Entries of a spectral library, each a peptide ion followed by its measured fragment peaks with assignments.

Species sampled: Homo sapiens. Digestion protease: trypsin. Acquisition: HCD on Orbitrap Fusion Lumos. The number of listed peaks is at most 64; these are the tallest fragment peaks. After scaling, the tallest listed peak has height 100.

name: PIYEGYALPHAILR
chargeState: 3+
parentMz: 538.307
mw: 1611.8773
# peak_mz	abundance	annotation
1110.648	6	y10
978.580	23
890.562	6	y8
877.470	4
865.494	99
864.490	28
861.497	7
849.476	3
847.479	3
834.478	5
819.531	5	y7
752.409	40
751.406	20
748.409	8
747.411	5
706.443	29	y6
695.386	5
694.385	3
691.383	3
650.332	4
609.388	6	y5
603.352	3
596.317	9
595.315	6
572.316	3
571.316	3
553.303	3
494.266	4
472.330	6	y4
459.236	3
458.227	4
419.244	3	internal ALPH
365.221	9
353.724	3	y6²⁺
350.138	5	internal YEG
324.230	4
306.159	2	internal PHA
305.197	6	y5²⁺
302.137	6
294.183	8
293.115	6
292.131	4	internal GYA
288.206	3	y2
265.120	4
249.162	3
235.122	5
227.177	3
221.095	3
215.140	4
211.146	43	b2
201.125	5
199.182	5
197.130	5
187.145	3
187.109	4
183.151	100	a2
175.121	7	y1
173.130	2
171.150	2
147.114	7
136.077	16	imm(Y)
130.087	3
129.103	8
120.082	8
Reliability: 99%

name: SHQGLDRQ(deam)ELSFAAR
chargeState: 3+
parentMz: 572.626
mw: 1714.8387
# peak_mz	abundance	annotation
1045.527	5
958.482	6
922.479	7	y8
917.535	15
877.506	7
853.540	15
819.474	4
818.459	11
787.367	4
754.460	8
747.413	8
746.389	100	y13²⁺
737.876	41	y13-NH3²⁺
737.385	19	y13-H2O²⁺
683.425	5
682.359	59	y12²⁺
664.388	6	y6
653.832	4	y11²⁺
634.340	5
597.307	4	y10²⁺
580.326	7
570.350	5
566.624	4	precursor-H2O³⁺
555.340	5
554.351	11
551.300	9	y5
543.615	15	y14³⁺
539.788	14	y9²⁺
531.936	12
530.312	6
464.259	5	y4
459.272	12
439.256	4
437.261	4
427.271	8
397.286	5
369.234	4
359.206	5
353.162	4	b3
283.185	6
272.170	6
261.158	5
255.147	24
227.177	16
225.100	45	b2
212.140	4
208.073	10
201.125	5	internal LS
199.182	19
197.104	12	a2
195.088	5
187.110	6
177.104	4
175.120	20	y1
173.129	6	internal LS-CO
171.114	4	internal GL
167.095	6
159.113	5
158.093	5	y1-NH3
147.114	6
136.077	16
129.103	13
120.082	12	imm(F)
110.072	14	imm(H)
Reliability: 98%